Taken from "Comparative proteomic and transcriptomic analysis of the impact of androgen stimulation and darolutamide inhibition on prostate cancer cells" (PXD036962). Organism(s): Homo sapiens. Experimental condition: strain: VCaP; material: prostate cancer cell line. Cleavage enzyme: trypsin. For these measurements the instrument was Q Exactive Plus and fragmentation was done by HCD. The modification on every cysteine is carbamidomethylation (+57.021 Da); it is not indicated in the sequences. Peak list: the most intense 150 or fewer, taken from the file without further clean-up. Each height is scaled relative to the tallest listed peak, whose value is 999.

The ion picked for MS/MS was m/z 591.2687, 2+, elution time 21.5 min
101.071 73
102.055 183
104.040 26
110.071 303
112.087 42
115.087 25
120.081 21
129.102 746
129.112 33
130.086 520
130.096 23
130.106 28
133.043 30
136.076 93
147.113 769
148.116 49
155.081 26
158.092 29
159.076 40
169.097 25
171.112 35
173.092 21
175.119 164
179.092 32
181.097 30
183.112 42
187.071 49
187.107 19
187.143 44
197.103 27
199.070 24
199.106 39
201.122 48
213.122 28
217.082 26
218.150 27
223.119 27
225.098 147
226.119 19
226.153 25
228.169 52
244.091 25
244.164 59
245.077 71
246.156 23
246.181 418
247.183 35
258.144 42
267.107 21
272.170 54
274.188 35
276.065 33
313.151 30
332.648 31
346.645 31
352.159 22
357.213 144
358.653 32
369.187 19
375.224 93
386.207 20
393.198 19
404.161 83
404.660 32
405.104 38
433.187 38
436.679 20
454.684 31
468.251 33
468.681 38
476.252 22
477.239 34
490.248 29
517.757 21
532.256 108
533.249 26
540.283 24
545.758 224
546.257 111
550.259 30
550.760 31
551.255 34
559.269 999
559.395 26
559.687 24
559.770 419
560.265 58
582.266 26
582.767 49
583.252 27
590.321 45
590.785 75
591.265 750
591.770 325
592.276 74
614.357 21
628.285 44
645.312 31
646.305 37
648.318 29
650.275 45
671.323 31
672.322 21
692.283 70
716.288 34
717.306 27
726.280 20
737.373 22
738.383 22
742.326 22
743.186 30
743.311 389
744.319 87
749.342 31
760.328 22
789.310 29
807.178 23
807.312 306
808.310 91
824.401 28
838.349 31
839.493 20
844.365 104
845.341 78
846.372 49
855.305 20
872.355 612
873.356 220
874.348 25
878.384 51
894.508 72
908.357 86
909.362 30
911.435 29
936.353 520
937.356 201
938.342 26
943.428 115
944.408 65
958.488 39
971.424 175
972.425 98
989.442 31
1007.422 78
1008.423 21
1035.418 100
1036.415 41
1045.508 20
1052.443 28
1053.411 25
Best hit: M[+15.9949]REVCDEVK, probability 99%
Modified residues: oxidation on M1; Chemical formula: C46H80N14O18S2; Mass error: +1.0 ppm; Explained intensity: 69%; Backbone bonds with an ion: 8 of 8; Species: Homo sapiens; Measured neutral mass: 1180.523 Da
Ion assignments: 147.113 -> y1 +K | 246.181 -> y2 +V | 375.224 -> y3 +E | 490.248 -> y4 +D | 650.275 -> y5 +C | 749.342 -> y6 +V | 878.384 -> y7 +E | 517.757 -> y8 2+ +R | 433.187 -> b3 +M[+15.9949]RE | 532.256 -> b4 +V | 692.283 -> b5 +C | 346.645 -> b5 2+ | 807.312 -> b6 +D | 404.161 -> b6 2+ | 936.353 -> b7 +E | 468.681 -> b7 2+ | 1035.418 -> b8 +V | 129.102 -> y1-H2O | 130.086 -> y1-NH3 | 228.169 -> y2-H2O | 357.213 -> y3-H2O | 369.187 -> b3-CH4SO | 628.285 -> b5-CH4SO | 743.311 -> b6-CH4SO | 789.310 -> b6-H2O | 872.355 -> b7-CH4SO | 971.424 -> b8-CH4SO | 908.357 -> a7 | 1007.422 -> a8 | 559.269 -> precursor-CH4SO 2+ | 582.266 -> precursor-H2O 2+ | 591.265 -> precursor 2+ | 405.104 -> int(CDE) | 102.055 -> immonium E | 112.087 -> immonium R-NH3 | 129.112 -> immonium R | 133.043 -> immonium C(cam) | 148.116 -> y1 iso1 | 247.183 -> y2 iso1 | 404.660 -> b6 2+ iso1 | 559.770 -> precursor-CH4SO 2+ iso1 | 591.770 -> precursor 2+ iso1 | 592.276 -> precursor 2+ iso2 | 744.319 -> b6-CH4SO iso1 | 808.310 -> b6 iso1 | 873.356 -> b7-CH4SO iso1 | 909.362 -> a7 iso1 | 937.356 -> b7 iso1 | 972.425 -> b8-CH4SO iso1 | 1008.423 -> a8 iso1 | 1036.415 -> b8 iso1